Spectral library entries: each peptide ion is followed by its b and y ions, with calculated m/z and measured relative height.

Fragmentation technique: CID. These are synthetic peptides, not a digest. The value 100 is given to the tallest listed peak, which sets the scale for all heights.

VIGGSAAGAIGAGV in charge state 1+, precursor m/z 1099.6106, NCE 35
```
925.510;100.0 "b12"
797.452;97.0 "b10"
684.367;59.0 "b9"
982.532;53.0 "b13"
854.473;38.0 "b11"
887.458;36.0 "y12"
615.346;11.0 "y8"
1000.542;11.0 "y13"
544.309;10.0 "y7"
686.383;9.0 "y9"
830.437;7.0 "y11"
613.330;5.0 "b8"
416.250;3.0 "y5"
556.309;3.0 "b7"
773.415;3.0 "y10"
```

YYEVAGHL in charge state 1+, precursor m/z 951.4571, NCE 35
```
820.362;100.0 "b7"
397.219;17.0 "y4"
496.288;15.0 "y5"
326.182;12.0 "y3"
625.330;10.0 "y6"
683.304;6.0 "b6"
269.161;3.0 "y2"
456.177;3.0 "b3"
626.282;3.0 "b5"
327.134;2.0 "b2"
555.245;2.0 "b4"
788.394;2.0 "y7"
```

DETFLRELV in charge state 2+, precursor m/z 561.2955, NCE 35
```
502.756;100.0 "b8²⁺"
503.782;38.0 "y8²⁺"
1004.505;35.0 "b8"
493.193;32.0 "b4"
891.421;28.0 "b7"
516.314;25.0 "y4"
877.514;19.0 "y7"
629.398;18.0 "y5"
776.466;16.0 "y6"
446.214;13.0 "b7²⁺"
762.378;11.0 "b6"
245.077;10.0 "b2"
439.261;9.0 "y7²⁺"
606.277;9.0 "b5"
346.124;8.0 "b3"
231.170;4.0 "y2"
360.213;4.0 "y3"
1006.557;2.0 "y8"
381.693;1.0 "b6²⁺"
```

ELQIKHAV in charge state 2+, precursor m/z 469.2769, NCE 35
```
410.737;100.0 "b7²⁺"
567.361;30.0 "y5"
404.756;29.0 "y7²⁺"
454.277;25.0 "y4"
695.420;21.0 "y6"
326.182;17.0 "y3"
348.214;16.0 "y6²⁺"
189.123;13.0 "y2"
371.193;10.0 "b3"
375.219;7.0 "b6²⁺"
243.134;6.0 "b2"
820.468;5.0 "b7"
484.277;3.0 "b4"
749.430;2.0 "b6"
```

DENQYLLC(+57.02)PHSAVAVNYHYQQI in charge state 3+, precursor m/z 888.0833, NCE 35
```
1007.004;100.0 "y17²⁺"
813.905;99.0 "y14²⁺"
1088.536;92.0 "y18²⁺"
950.462;82.0 "y16²⁺"
1202.045;72.0 "b20²⁺"
876.410;49.0 "b7"
849.401;43.0 "b15²⁺"
765.378;39.0 "y13²⁺"
1152.565;30.0 "y19²⁺"
763.326;29.0 "b6"
851.405;27.0 "y6"
1036.440;27.0 "b8"
764.348;23.0 "b13²⁺"
650.242;22.0 "b5"
1135.553;22.0 "y9"
965.448;21.0 "y7"
1209.587;21.0 "y20²⁺"
1064.516;13.0 "y8"
487.178;12.0 "b4"
799.867;12.0 "b14²⁺"
1056.484;11.0 "b18²⁺"
1266.074;10.0 "b21²⁺"
1138.016;9.0 "b19²⁺"
688.341;8.0 "y5"
1234.621;8.0 "y10"
568.280;6.0 "y9²⁺"
714.814;6.0 "b12²⁺"
987.954;6.0 "b17²⁺"
359.120;5.0 "b3"
893.920;4.0 "y15²⁺"
906.423;4.0 "b16²⁺"
617.814;3.0 "y10²⁺"
635.780;3.0 "b10²⁺"
653.333;3.0 "y11²⁺"
679.296;3.0 "b11²⁺"
696.849;3.0 "y12²⁺"
1133.493;3.0 "b9"
1270.552;3.0 "b10"
1392.691;3.0 "y12"
260.160;2.0 "y2"
388.219;2.0 "y3"
426.206;2.0 "y6²⁺"
551.282;2.0 "y4"
1274.108;2.0 "y21²⁺"
1305.659;2.0 "y11"
1527.690;2.0 "b13"
1529.750;2.0 "y13"
532.762;1.0 "y8²⁺"
1428.621;1.0 "b12"
```

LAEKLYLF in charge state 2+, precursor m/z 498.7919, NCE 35
```
831.497;100.0 "b7"
812.455;47.0 "y6"
166.086;41.0 "y1"
416.252;23.0 "b7²⁺"
718.413;20.0 "b6"
185.128;14.0 "b2"
279.170;12.0 "y2"
683.413;10.0 "y5"
442.266;9.0 "b4"
555.350;8.0 "b5"
883.492;8.0 "y7"
406.731;7.0 "y6²⁺"
314.171;4.0 "b3"
```

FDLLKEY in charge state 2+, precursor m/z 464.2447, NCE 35
```
665.387;100.0 "y5"
263.103;57.0 "b2"
552.303;49.0 "y4"
439.219;31.0 "y3"
376.187;27.0 "b3"
746.408;22.0 "b6"
182.081;16.0 "y1"
780.414;12.0 "y6"
489.271;10.0 "b4"
333.197;5.0 "y5²⁺"
373.708;4.0 "b6²⁺"
311.124;3.0 "y2"
617.366;3.0 "b5"
390.711;1.0 "y6²⁺"
```

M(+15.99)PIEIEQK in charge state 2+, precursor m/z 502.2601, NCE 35
```
646.341;100.0 "y5"
759.425;83.0 "y6"
729.349;66.0 "b6"
275.171;52.0 "y2"
517.298;48.0 "y4"
404.214;46.0 "y3"
358.180;45.0 "b3"
428.742;45.0 "y7²⁺"
856.477;38.0 "y7"
245.095;31.0 "b2"
857.407;26.0 "b7"
487.222;24.0 "b4"
600.306;16.0 "b5"
147.113;6.0 "y1"
259.153;6.0 "y4²⁺"
380.216;6.0 "y6²⁺"
323.674;1.0 "y5²⁺"
```

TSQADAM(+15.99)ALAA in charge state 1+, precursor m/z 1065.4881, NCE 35
```
976.440;100.0 "b10"
905.403;82.0 "b9"
792.319;15.0 "b8"
721.282;7.0 "b7"
877.408;7.0 "y9"
492.249;2.0 "y5"
563.286;2.0 "y6"
574.247;2.0 "b6"
```